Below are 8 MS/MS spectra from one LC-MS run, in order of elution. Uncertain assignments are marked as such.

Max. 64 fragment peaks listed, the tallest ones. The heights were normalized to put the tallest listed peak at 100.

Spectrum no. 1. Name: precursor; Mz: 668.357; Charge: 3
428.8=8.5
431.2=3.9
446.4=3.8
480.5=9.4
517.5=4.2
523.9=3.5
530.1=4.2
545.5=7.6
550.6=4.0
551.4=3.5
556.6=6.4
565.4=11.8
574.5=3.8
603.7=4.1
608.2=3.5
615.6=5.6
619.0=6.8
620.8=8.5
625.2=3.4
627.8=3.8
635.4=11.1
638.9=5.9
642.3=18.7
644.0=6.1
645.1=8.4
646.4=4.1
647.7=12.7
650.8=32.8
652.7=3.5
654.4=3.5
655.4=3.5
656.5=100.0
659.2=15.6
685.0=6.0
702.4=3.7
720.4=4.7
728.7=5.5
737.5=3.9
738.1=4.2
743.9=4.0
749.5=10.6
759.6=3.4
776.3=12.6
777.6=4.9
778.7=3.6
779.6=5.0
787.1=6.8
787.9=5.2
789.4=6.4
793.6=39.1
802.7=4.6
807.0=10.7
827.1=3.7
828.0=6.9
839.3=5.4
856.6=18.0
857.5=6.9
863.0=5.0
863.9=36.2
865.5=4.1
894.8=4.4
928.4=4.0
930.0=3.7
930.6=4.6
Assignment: [+43.0058]-YTQKAPQVSTPTLVEAAR, probability 65%; alternatively YTQK[+43.0058]APQVSTPTLVEAAR, probability 15%
The site of the modification is ambiguous.
Peak labels (best match):
428.8=8.5 "y8++"
431.2=3.9 "n/a"
446.4=3.8 "y4"
480.5=9.4 "b8++"
517.5=4.2 "n/a"
523.9=3.5 "n/a"
530.1=4.2 "n/a"
545.5=7.6 "n/a"
550.6=4.0 "n/a"
551.4=3.5 "n/a"
556.6=6.4 "n/a"
565.4=11.8 "b10-H2O++"
574.5=3.8 "n/a"
603.7=4.1 "n/a"
608.2=3.5 "n/a"
615.6=5.6 "n/a"
619.0=6.8 "n/a"
620.8=8.5 "n/a"
625.2=3.4 "n/a"
627.8=3.8 "n/a"
635.4=11.1 "b5"
638.9=5.9 "n/a"
642.3=18.7 "n/a"
644.0=6.1 "n/a"
645.1=8.4 "n/a"
646.4=4.1 "n/a"
647.7=12.7 "n/a"
650.8=32.8 "n/a"
652.7=3.5 "n/a"
654.4=3.5 "n/a"
655.4=3.5 "n/a"
656.5=100.0 "n/a"
659.2=15.6 "n/a"
685.0=6.0 "n/a"
702.4=3.7 "n/a"
720.4=4.7 "n/a"
728.7=5.5 "n/a"
737.5=3.9 "n/a"
738.1=4.2 "n/a"
743.9=4.0 "n/a"
749.5=10.6 "n/a"
759.6=3.4 "y7"
776.3=12.6 "n/a"
777.6=4.9 "n/a"
778.7=3.6 "n/a"
779.6=5.0 "n/a"
787.1=6.8 "n/a"
787.9=5.2 "n/a"
789.4=6.4 "n/a"
793.6=39.1 "n/a"
802.7=4.6 "n/a"
807.0=10.7 "n/a"
827.1=3.7 "n/a"
828.0=6.9 "n/a"
839.3=5.4 "n/a"
856.6=18.0 "y8"
857.5=6.9 "y8 13C"
863.0=5.0 "n/a"
863.9=36.2 "n/a"
865.5=4.1 "n/a"
894.8=4.4 "n/a"
928.4=4.0 "n/a"
930.0=3.7 "n/a"
930.6=4.6 "n/a"

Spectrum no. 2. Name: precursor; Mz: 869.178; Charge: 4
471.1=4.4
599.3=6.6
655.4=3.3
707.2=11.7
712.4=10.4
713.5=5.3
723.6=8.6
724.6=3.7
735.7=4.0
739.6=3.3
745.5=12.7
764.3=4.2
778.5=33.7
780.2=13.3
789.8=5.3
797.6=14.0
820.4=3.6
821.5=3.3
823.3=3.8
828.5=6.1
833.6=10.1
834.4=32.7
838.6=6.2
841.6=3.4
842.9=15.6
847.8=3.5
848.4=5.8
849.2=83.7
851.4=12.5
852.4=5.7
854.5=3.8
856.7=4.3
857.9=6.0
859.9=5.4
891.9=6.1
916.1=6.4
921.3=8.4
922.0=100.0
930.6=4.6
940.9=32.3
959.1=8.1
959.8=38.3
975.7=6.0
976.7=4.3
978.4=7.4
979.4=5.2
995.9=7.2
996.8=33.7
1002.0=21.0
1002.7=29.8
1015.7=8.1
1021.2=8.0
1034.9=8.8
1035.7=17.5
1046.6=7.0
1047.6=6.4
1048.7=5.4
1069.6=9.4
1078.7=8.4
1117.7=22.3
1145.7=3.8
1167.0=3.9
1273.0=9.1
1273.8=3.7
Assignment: GGAE[+57.0215]VQIFAPDVPQMHVIDHTKGEPSERESR, probability 20%; alternatively [+57.0215]-GGAEVQIFAPDVPQMHVIDHTKGEPSERESR, probability 10%
The site of the modification is ambiguous.
Peak labels (best match):
471.1=4.4 "b5"
599.3=6.6 "b6"
655.4=3.3 "n/a"
707.2=11.7 "n/a"
712.4=10.4 "b7"
713.5=5.3 "b7 13C"
723.6=8.6 "n/a"
724.6=3.7 "n/a"
735.7=4.0 "n/a"
739.6=3.3 "n/a"
745.5=12.7 "y6-H2O or y19+++"
764.3=4.2 "n/a"
778.5=33.7 "y20+++"
780.2=13.3 "n/a"
789.8=5.3 "n/a"
797.6=14.0 "n/a"
820.4=3.6 "n/a"
821.5=3.3 "n/a"
823.3=3.8 "n/a"
828.5=6.1 "n/a"
833.6=10.1 "n/a"
834.4=32.7 "n/a"
838.6=6.2 "n/a"
841.6=3.4 "n/a"
842.9=15.6 "n/a"
847.8=3.5 "n/a"
848.4=5.8 "n/a"
849.2=83.7 "y22+++"
851.4=12.5 "n/a"
852.4=5.7 "n/a"
854.5=3.8 "n/a"
856.7=4.3 "n/a"
857.9=6.0 "n/a"
859.9=5.4 "n/a"
891.9=6.1 "n/a"
916.1=6.4 "n/a"
921.3=8.4 "n/a"
922.0=100.0 "n/a"
930.6=4.6 "n/a"
940.9=32.3 "n/a"
959.1=8.1 "n/a"
959.8=38.3 "n/a"
975.7=6.0 "n/a"
976.7=4.3 "n/a"
978.4=7.4 "n/a"
979.4=5.2 "n/a"
995.9=7.2 "n/a"
996.8=33.7 "n/a"
1002.0=21.0 "y26+++"
1002.7=29.8 "n/a"
1015.7=8.1 "n/a"
1021.2=8.0 "n/a"
1034.9=8.8 "y27+++"
1035.7=17.5 "n/a"
1046.6=7.0 "y9"
1047.6=6.4 "n/a"
1048.7=5.4 "n/a"
1069.6=9.4 "n/a"
1078.7=8.4 "n/a"
1117.7=22.3 "n/a"
1145.7=3.8 "n/a"
1167.0=3.9 "n/a"
1273.0=9.1 "y22++"
1273.8=3.7 "n/a"

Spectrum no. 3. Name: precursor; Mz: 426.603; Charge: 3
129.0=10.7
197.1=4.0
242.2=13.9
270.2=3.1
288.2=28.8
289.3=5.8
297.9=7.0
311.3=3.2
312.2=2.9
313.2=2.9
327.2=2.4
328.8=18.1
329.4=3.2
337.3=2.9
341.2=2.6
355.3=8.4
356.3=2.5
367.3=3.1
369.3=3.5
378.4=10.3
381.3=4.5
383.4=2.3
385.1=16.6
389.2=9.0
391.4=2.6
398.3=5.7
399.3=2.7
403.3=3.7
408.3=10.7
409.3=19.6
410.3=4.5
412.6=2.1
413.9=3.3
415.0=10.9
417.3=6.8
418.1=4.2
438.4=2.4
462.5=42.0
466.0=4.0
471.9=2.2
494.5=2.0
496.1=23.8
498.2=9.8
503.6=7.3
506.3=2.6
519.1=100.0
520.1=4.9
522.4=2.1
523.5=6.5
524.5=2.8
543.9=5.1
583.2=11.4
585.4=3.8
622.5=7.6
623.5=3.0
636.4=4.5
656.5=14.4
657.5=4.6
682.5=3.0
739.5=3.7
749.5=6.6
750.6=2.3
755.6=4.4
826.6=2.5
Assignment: LKLPAVVTAD[-18.0106]LR, probability 45%; alternatively LKLPAVVT[-18.0106]ADLR, probability 45%
The site of the modification is ambiguous.
Peak labels (best match):
129.0=10.7 "n/a"
197.1=4.0 "n/a"
242.2=13.9 "b2"
270.2=3.1 "n/a"
288.2=28.8 "y2"
289.3=5.8 "n/a"
297.9=7.0 "n/a"
311.3=3.2 "n/a"
312.2=2.9 "n/a"
313.2=2.9 "n/a"
327.2=2.4 "n/a"
328.8=18.1 "y6++"
329.4=3.2 "n/a"
337.3=2.9 "b3-H2O"
341.2=2.6 "n/a"
355.3=8.4 "b3"
356.3=2.5 "b3 13C"
367.3=3.1 "n/a"
369.3=3.5 "n/a"
378.4=10.3 "y7++"
381.3=4.5 "n/a"
383.4=2.3 "n/a"
385.1=16.6 "n/a"
389.2=9.0 "y11+++"
391.4=2.6 "n/a"
398.3=5.7 "n/a"
399.3=2.7 "n/a"
403.3=3.7 "n/a"
408.3=10.7 "n/a"
409.3=19.6 "n/a"
410.3=4.5 "n/a"
412.6=2.1 "n/a"
413.9=3.3 "y8++"
415.0=10.9 "n/a"
417.3=6.8 "n/a"
418.1=4.2 "n/a"
438.4=2.4 "n/a"
462.5=42.0 "y9++"
466.0=4.0 "n/a"
471.9=2.2 "n/a"
494.5=2.0 "n/a"
496.1=23.8 "b10++"
498.2=9.8 "n/a"
503.6=7.3 "n/a"
506.3=2.6 "n/a"
519.1=100.0 "y10++"
520.1=4.9 "n/a"
522.4=2.1 "n/a"
523.5=6.5 "b5"
524.5=2.8 "b5 13C"
543.9=5.1 "n/a"
583.2=11.4 "y11++"
585.4=3.8 "n/a"
622.5=7.6 "b6"
623.5=3.0 "b6 13C"
636.4=4.5 "n/a"
656.5=14.4 "y6"
657.5=4.6 "y6 13C"
682.5=3.0 "n/a"
739.5=3.7 "n/a"
749.5=6.6 "n/a"
750.6=2.3 "n/a"
755.6=4.4 "y7"
826.6=2.5 "y8"

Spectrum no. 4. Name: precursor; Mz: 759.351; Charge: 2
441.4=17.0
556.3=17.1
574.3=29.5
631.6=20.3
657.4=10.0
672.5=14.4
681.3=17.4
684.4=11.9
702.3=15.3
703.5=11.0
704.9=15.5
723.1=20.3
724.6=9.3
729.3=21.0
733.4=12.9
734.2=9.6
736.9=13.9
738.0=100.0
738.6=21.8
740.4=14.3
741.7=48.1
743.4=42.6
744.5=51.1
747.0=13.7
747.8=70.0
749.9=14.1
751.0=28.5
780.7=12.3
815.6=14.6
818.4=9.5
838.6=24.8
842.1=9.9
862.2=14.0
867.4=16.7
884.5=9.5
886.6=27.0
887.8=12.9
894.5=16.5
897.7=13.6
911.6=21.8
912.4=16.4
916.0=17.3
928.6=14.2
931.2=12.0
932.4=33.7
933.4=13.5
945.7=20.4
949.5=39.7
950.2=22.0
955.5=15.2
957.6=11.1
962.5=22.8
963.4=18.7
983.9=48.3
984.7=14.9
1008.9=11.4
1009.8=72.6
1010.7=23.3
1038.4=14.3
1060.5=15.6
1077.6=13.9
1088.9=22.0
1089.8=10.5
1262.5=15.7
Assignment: [+43.0058]-LVDSKNFDDYMK, probability 85%
Bonds covered: 8 of 11
Peak labels:
441.4=17.0 "y3"
556.3=17.1 "y4"
574.3=29.5 "y9++"
631.6=20.3 "n/a"
657.4=10.0 "n/a"
672.5=14.4 "n/a"
681.3=17.4 "y11++"
684.4=11.9 "n/a"
702.3=15.3 "n/a"
703.5=11.0 "n/a"
704.9=15.5 "n/a"
723.1=20.3 "n/a"
724.6=9.3 "n/a"
729.3=21.0 "n/a"
733.4=12.9 "n/a"
734.2=9.6 "n/a"
736.9=13.9 "n/a"
738.0=100.0 "n/a"
738.6=21.8 "n/a"
740.4=14.3 "n/a"
741.7=48.1 "n/a"
743.4=42.6 "n/a"
744.5=51.1 "n/a"
747.0=13.7 "n/a"
747.8=70.0 "n/a"
749.9=14.1 "n/a"
751.0=28.5 "n/a"
780.7=12.3 "n/a"
815.6=14.6 "n/a"
818.4=9.5 "y6"
838.6=24.8 "n/a"
842.1=9.9 "n/a"
862.2=14.0 "n/a"
867.4=16.7 "n/a"
884.5=9.5 "n/a"
886.6=27.0 "n/a"
887.8=12.9 "n/a"
894.5=16.5 "n/a"
897.7=13.6 "n/a"
911.6=21.8 "n/a"
912.4=16.4 "n/a"
916.0=17.3 "n/a"
928.6=14.2 "n/a"
931.2=12.0 "n/a"
932.4=33.7 "y7"
933.4=13.5 "y7 13C"
945.7=20.4 "n/a"
949.5=39.7 "n/a"
950.2=22.0 "n/a"
955.5=15.2 "n/a"
957.6=11.1 "n/a"
962.5=22.8 "b8"
963.4=18.7 "n/a"
983.9=48.3 "n/a"
984.7=14.9 "n/a"
1008.9=11.4 "n/a"
1009.8=72.6 "n/a"
1010.7=23.3 "n/a"
1038.4=14.3 "n/a"
1060.5=15.6 "y8"
1077.6=13.9 "b9"
1088.9=22.0 "n/a"
1089.8=10.5 "n/a"
1262.5=15.7 "y10"

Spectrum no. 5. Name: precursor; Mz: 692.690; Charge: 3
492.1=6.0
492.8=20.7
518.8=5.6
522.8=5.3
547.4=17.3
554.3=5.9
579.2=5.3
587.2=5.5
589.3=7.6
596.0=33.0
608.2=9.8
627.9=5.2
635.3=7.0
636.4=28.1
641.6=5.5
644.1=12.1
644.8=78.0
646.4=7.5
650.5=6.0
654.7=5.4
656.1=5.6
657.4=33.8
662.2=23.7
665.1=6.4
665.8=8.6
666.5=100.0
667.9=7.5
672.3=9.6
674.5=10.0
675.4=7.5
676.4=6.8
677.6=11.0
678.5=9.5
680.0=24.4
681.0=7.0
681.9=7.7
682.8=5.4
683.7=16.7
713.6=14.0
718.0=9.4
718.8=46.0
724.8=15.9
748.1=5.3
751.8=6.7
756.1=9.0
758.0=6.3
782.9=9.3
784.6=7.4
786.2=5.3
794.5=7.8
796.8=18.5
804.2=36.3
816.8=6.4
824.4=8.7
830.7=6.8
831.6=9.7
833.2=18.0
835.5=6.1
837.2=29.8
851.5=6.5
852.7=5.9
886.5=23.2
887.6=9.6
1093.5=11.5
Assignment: C[+39.9949]DLHRLEEGPPVTTVLTR, probability 35%
Peak labels:
492.1=6.0 "n/a"
492.8=20.7 "y9++"
518.8=5.6 "n/a"
522.8=5.3 "n/a"
547.4=17.3 "b9++"
554.3=5.9 "n/a"
579.2=5.3 "n/a"
587.2=5.5 "n/a"
589.3=7.6 "y5"
596.0=33.0 "b10++"
608.2=9.8 "n/a"
627.9=5.2 "n/a"
635.3=7.0 "n/a"
636.4=28.1 "n/a"
641.6=5.5 "n/a"
644.1=12.1 "n/a"
644.8=78.0 "n/a"
646.4=7.5 "n/a"
650.5=6.0 "n/a"
654.7=5.4 "n/a"
656.1=5.6 "n/a"
657.4=33.8 "n/a"
662.2=23.7 "n/a"
665.1=6.4 "n/a"
665.8=8.6 "n/a"
666.5=100.0 "n/a"
667.9=7.5 "n/a"
672.3=9.6 "n/a"
674.5=10.0 "n/a"
675.4=7.5 "n/a"
676.4=6.8 "n/a"
677.6=11.0 "n/a"
678.5=9.5 "n/a"
680.0=24.4 "n/a"
681.0=7.0 "n/a"
681.9=7.7 "n/a"
682.8=5.4 "n/a"
683.7=16.7 "n/a"
713.6=14.0 "n/a"
718.0=9.4 "n/a"
718.8=46.0 "n/a"
724.8=15.9 "n/a"
748.1=5.3 "n/a"
751.8=6.7 "n/a"
756.1=9.0 "n/a"
758.0=6.3 "n/a"
782.9=9.3 "n/a"
784.6=7.4 "y14++"
786.2=5.3 "n/a"
794.5=7.8 "n/a"
796.8=18.5 "n/a"
804.2=36.3 "n/a"
816.8=6.4 "n/a"
824.4=8.7 "n/a"
830.7=6.8 "n/a"
831.6=9.7 "n/a"
833.2=18.0 "n/a"
835.5=6.1 "n/a"
837.2=29.8 "n/a"
851.5=6.5 "n/a"
852.7=5.9 "n/a"
886.5=23.2 "y8"
887.6=9.6 "y8 13C"
1093.5=11.5 "b9"

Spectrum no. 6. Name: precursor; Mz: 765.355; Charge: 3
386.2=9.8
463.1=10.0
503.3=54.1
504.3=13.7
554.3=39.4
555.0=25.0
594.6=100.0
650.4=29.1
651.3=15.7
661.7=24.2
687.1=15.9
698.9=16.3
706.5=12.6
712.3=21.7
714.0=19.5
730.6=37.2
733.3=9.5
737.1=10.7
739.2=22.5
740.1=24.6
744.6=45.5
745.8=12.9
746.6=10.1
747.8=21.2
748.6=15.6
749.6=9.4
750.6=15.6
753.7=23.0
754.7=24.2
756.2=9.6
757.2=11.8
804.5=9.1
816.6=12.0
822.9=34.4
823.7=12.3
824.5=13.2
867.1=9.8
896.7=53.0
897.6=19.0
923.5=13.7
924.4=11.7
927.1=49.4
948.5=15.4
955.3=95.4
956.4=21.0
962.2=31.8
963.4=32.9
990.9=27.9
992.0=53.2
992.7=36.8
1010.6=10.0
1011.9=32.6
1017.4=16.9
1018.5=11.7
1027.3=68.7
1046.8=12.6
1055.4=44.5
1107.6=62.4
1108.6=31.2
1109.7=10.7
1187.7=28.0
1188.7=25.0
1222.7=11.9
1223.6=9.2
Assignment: GKE[+57.0215]APFTHFDPSC[+57.0215]LFPAC[+57.0215]R, probability 20%; alternatively GKEAPFTH[+57.0215]FDPSC[+57.0215]LFPAC[+57.0215]R, probability 15%; alternatively [+57.0215]-GKEAPFTHFDPSC[+57.0215]LFPAC[+57.0215]R, probability 15%; alternatively GK[+57.0215]EAPFTHFDPSC[+57.0215]LFPAC[+57.0215]R, probability 10%
The site of the modification is ambiguous.
Peak labels (best match):
386.2=9.8 "n/a"
463.1=10.0 "n/a"
503.3=54.1 "y4"
504.3=13.7 "y4 13C"
554.3=39.4 "y9++"
555.0=25.0 "n/a"
594.6=100.0 "b10++"
650.4=29.1 "y5"
651.3=15.7 "y5 13C"
661.7=24.2 "n/a"
687.1=15.9 "n/a"
698.9=16.3 "n/a"
706.5=12.6 "n/a"
712.3=21.7 "n/a"
714.0=19.5 "n/a"
730.6=37.2 "n/a"
733.3=9.5 "n/a"
737.1=10.7 "n/a"
739.2=22.5 "n/a"
740.1=24.6 "n/a"
744.6=45.5 "n/a"
745.8=12.9 "n/a"
746.6=10.1 "n/a"
747.8=21.2 "n/a"
748.6=15.6 "n/a"
749.6=9.4 "n/a"
750.6=15.6 "n/a"
753.7=23.0 "n/a"
754.7=24.2 "n/a"
756.2=9.6 "n/a"
757.2=11.8 "n/a"
804.5=9.1 "y13++"
816.6=12.0 "n/a"
822.9=34.4 "b14++"
823.7=12.3 "n/a"
824.5=13.2 "n/a"
867.1=9.8 "n/a"
896.7=53.0 "b15++"
897.6=19.0 "n/a"
923.5=13.7 "y7"
924.4=11.7 "n/a"
927.1=49.4 "n/a"
948.5=15.4 "n/a"
955.3=95.4 "n/a"
956.4=21.0 "n/a"
962.2=31.8 "y16++"
963.4=32.9 "n/a"
990.9=27.9 "n/a"
992.0=53.2 "n/a"
992.7=36.8 "n/a"
1010.6=10.0 "y8"
1011.9=32.6 "n/a"
1017.4=16.9 "n/a"
1018.5=11.7 "n/a"
1027.3=68.7 "n/a"
1046.8=12.6 "n/a"
1055.4=44.5 "y17++"
1107.6=62.4 "y9"
1108.6=31.2 "y9 13C"
1109.7=10.7 "n/a"
1187.7=28.0 "b10"
1188.7=25.0 "b10 13C"
1222.7=11.9 "y10"
1223.6=9.2 "y10 13C"

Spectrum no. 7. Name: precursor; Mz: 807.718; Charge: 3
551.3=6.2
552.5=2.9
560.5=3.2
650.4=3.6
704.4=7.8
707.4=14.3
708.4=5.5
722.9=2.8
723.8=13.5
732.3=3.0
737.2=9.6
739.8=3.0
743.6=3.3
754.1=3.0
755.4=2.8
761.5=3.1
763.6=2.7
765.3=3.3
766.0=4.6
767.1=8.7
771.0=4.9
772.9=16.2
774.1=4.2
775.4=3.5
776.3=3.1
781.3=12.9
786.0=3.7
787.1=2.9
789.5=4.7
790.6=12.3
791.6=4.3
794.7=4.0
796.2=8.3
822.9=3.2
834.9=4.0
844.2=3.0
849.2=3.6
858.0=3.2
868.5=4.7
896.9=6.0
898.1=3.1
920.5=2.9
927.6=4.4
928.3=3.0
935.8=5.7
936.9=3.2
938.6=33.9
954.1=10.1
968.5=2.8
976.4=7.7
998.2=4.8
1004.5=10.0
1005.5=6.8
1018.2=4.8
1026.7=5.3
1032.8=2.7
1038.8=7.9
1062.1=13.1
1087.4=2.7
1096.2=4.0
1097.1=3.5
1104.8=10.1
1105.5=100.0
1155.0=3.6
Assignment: LVSSENFDDYMK[+57.0215]EVGVGFATR, probability 15%; alternatively LVSSENFDDYMKE[+57.0215]VGVGFATR, probability 10%; alternatively LVSSENFDDYM[+57.0215]KEVGVGFATR, probability 10%
The site of the modification is ambiguous.
Peak labels (best match):
551.3=6.2 "y5"
552.5=2.9 "n/a"
560.5=3.2 "n/a"
650.4=3.6 "y6"
704.4=7.8 "n/a"
707.4=14.3 "y7"
708.4=5.5 "y7 13C"
722.9=2.8 "n/a"
723.8=13.5 "n/a"
732.3=3.0 "n/a"
737.2=9.6 "y19+++"
739.8=3.0 "n/a"
743.6=3.3 "n/a"
754.1=3.0 "n/a"
755.4=2.8 "n/a"
761.5=3.1 "n/a"
763.6=2.7 "n/a"
765.3=3.3 "n/a"
766.0=4.6 "n/a"
767.1=8.7 "n/a"
771.0=4.9 "n/a"
772.9=16.2 "n/a"
774.1=4.2 "n/a"
775.4=3.5 "n/a"
776.3=3.1 "n/a"
781.3=12.9 "n/a"
786.0=3.7 "n/a"
787.1=2.9 "n/a"
789.5=4.7 "n/a"
790.6=12.3 "n/a"
791.6=4.3 "n/a"
794.7=4.0 "n/a"
796.2=8.3 "n/a"
822.9=3.2 "n/a"
834.9=4.0 "n/a"
844.2=3.0 "n/a"
849.2=3.6 "n/a"
858.0=3.2 "n/a"
868.5=4.7 "n/a"
896.9=6.0 "n/a"
898.1=3.1 "n/a"
920.5=2.9 "n/a"
927.6=4.4 "n/a"
928.3=3.0 "n/a"
935.8=5.7 "n/a"
936.9=3.2 "n/a"
938.6=33.9 "n/a"
954.1=10.1 "n/a"
968.5=2.8 "n/a"
976.4=7.7 "n/a"
998.2=4.8 "n/a"
1004.5=10.0 "n/a"
1005.5=6.8 "n/a"
1018.2=4.8 "n/a"
1026.7=5.3 "n/a"
1032.8=2.7 "n/a"
1038.8=7.9 "n/a"
1062.1=13.1 "n/a"
1087.4=2.7 "n/a"
1096.2=4.0 "n/a"
1097.1=3.5 "n/a"
1104.8=10.1 "y19++"
1105.5=100.0 "n/a"
1155.0=3.6 "n/a"

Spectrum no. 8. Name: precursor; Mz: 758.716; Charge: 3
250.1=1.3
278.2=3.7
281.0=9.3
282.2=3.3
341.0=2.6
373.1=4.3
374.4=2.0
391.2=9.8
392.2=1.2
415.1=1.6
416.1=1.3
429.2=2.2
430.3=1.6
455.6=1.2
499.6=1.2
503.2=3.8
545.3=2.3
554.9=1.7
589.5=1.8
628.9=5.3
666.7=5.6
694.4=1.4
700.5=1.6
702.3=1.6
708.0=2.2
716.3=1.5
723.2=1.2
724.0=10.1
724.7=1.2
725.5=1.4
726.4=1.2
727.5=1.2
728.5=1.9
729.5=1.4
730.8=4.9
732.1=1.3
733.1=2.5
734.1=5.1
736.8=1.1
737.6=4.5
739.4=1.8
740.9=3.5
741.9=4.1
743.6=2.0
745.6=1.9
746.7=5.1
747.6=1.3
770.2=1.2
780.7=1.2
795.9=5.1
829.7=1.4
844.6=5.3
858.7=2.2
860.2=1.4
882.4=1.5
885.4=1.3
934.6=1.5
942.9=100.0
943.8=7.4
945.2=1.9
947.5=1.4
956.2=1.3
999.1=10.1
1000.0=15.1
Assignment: unknown

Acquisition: Sample organism: Mus musculus. Soleus muscle proteins, apparently split into soluble and insoluble fractions, tryptic digestion, LC-MS/MS data-dependent acquisition on LTQ Orbitrap Elite; Mascot search against UniProt, 1% FDR; label-free quantification in Progenesis. Sample details: strain: C57BL/6J; material: soleus muscle; treatment: hypergravity. Digestion enzyme: trypsin. MS used: LTQ Orbitrap Elite. Expect fragment mass errors of up to 0.5 m/z.